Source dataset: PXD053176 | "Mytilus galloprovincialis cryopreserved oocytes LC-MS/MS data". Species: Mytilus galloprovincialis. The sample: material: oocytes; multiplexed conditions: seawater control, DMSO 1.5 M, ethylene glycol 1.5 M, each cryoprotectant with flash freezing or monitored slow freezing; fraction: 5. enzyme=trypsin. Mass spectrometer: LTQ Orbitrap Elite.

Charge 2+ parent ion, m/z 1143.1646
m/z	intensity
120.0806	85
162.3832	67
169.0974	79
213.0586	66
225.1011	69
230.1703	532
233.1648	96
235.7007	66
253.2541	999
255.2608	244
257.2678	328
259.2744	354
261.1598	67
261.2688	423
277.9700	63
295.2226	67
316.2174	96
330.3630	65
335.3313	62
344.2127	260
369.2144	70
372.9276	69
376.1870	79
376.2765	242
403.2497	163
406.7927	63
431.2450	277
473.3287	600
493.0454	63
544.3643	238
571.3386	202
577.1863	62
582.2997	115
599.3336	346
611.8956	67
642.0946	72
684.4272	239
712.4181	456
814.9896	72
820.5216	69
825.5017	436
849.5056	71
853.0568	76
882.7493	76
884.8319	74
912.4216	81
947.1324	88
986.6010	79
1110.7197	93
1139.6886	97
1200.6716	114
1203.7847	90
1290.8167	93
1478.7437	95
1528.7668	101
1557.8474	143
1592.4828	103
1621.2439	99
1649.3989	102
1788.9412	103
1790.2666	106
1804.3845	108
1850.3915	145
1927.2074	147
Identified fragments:
- y1 +K(+229.16), 376.2765
- y2 +P, 473.3287
- y3 +A, 544.3643
- b1 +(+229.16)-N, 344.2127
- b2 +S, 431.2450
- b4 +PA, 599.3336
- b5 +I, 712.4181
- b6 +I, 825.5017
- b9 +FID, 1200.6716
- b12 +ELD, 1557.8474
- a1, 316.2174
- a2, 403.2497
- a4, 571.3386
- a5, 684.4272
- int SPAI, 369.2144
- int FID, 376.1870
- immonium F, 120.0806
- tag ion, 230.1703
Best match: (+229.16)-NSPAIIFIDELDAIAPK(+229.16)
Confidence in the match: 99%
Formula: C100[13C]8H175N21[15N]2O30
Explained intensity: 44%
Cleavages seen: 10 of 16
From protein: Transitional endoplasmic reticulum ATPase (MGAL_10B073396, A0A8B6DJV9)
Location: 237-253
Organism: Mytilus galloprovincialis
Order taken from the database: P3-A4, F7-D9, E10-D12, A13-I14